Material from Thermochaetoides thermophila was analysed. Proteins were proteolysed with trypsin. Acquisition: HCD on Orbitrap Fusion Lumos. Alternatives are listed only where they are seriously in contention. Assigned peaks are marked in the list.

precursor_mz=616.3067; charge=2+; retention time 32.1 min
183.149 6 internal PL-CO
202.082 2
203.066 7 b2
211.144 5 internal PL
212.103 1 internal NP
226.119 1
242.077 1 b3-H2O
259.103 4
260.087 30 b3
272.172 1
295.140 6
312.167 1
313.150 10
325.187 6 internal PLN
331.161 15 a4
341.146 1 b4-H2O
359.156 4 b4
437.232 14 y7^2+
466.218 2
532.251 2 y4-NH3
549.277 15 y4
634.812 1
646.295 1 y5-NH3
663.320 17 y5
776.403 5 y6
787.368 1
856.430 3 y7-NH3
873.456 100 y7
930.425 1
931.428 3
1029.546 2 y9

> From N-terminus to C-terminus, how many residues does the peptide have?
11 residues in total.

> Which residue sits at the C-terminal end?
The residue is arginine (R).

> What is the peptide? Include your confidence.
SN[Deamidated]GVPLNPYNR [98%]

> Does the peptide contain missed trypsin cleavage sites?
None present.